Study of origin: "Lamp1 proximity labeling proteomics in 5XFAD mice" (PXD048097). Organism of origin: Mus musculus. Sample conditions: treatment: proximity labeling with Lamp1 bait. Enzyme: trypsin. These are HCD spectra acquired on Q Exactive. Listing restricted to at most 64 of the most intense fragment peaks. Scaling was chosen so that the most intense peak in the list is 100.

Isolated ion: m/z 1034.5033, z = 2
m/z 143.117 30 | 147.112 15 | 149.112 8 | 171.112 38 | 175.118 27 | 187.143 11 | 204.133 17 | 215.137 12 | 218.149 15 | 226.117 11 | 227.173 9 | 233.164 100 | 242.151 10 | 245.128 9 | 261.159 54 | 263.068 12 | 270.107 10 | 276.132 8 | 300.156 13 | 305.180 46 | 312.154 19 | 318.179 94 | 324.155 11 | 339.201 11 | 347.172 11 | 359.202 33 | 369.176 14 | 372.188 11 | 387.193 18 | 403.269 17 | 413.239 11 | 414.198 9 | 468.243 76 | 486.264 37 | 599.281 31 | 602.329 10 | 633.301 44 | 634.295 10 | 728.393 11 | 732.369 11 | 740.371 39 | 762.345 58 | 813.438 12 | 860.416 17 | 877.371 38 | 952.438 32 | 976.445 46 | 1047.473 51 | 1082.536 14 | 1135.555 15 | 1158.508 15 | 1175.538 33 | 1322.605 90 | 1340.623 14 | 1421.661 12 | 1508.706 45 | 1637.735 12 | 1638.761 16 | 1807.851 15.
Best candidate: FIGLESVFQAVDYMYTGK
Assignment confidence: 90%
Mods: none | Precursor error: -5.0 ppm | Cleavages seen: 16 of 17 | Source protein: Prostaglandin reductase-3 (Ptgr3, Q8BGC4) | Species: Mus musculus | Neutral mass: 2066.992 Da
Peaks accounted for: 143.117 is internal IG-CO | 147.112 is y1 | 171.112 is internal IG | 204.133 is y2 | 233.164 is a2 | 261.159 is b2 | 276.132 is internal FQ | 300.156 is internal GLE | 305.180 is y3 | 318.179 is b3 | 347.172 is internal FQA | 413.239 is internal IGLE | 414.198 is internal QAVD | 468.243 is y4 | 599.281 is y5 | 728.393 is b7-H2O | 762.345 is y6 | 877.371 is y7 | 976.445 is y8 | 1047.473 is y9 | 1158.508 is y10-NH3 | 1175.538 is y10 | 1322.605 is y11 | 1421.661 is y12 | 1508.706 is y13 | 1637.735 is y14 | 1807.851 is y16